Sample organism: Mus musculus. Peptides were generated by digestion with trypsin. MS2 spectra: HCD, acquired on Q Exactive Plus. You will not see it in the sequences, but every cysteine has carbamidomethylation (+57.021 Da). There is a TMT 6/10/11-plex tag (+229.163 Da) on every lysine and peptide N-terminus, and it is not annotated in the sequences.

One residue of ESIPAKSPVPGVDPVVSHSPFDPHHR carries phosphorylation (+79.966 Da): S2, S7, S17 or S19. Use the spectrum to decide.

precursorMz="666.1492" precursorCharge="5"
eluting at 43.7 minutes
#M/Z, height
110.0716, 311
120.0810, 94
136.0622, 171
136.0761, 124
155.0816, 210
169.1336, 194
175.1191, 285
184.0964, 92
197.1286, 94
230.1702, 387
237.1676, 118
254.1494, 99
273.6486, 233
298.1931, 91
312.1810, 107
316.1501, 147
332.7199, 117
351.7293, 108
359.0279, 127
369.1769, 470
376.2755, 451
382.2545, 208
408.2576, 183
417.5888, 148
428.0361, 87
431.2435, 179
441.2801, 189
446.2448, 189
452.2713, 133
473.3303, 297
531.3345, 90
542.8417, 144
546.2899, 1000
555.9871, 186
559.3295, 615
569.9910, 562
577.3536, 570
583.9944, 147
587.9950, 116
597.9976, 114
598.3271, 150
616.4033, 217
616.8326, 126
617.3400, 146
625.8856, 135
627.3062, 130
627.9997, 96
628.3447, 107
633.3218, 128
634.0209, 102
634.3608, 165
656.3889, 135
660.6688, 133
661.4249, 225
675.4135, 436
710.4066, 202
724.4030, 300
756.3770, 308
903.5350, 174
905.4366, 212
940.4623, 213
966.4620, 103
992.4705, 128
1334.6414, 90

The modification is on S7: ESIPAKS[Phospho]PVPGVDPVVSHSPFDPHHR. S7, not S2, is consistent with b2 at 446.2448, b6 2+ at 542.8417 and b3 at 559.3295. ion(s): b9 2+ at 724.4030, y13 2+ at 756.3770 and y17 2+ at 940.4623 | fits: S7 | does not fit: S17. Take b9 2+ at 724.4030, y13 2+ at 756.3770 and y17 2+ at 940.4623: this evidence fits S7 and not S19.

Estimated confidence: 99%
Interpreted peaks:
  175.1191 y1
  312.1810 y2
  546.2899 y4
  273.6486 y4 2+
  905.4366 y7
  992.4705 y8
  756.3770 y13 2+
  940.4623 y17 2+
  627.3062 y17 3+
  446.2448 b2
  559.3295 b3
  542.8417 b6 2+
  724.4030 b9 2+
  577.3536 b7-H3PO4 2+
  617.3400 b7-H2O 2+
  625.8856 b8-H3PO4 2+
  675.4135 b9-H3PO4 2+
  531.3345 a3
  155.0816 internal PG
  169.1336 internal PV-CO
  197.1286 internal PV
  254.1494 internal VPG
  369.1769 internal PGVD
  110.0716 imm. H
  120.0810 imm. F
  230.1702 tag ion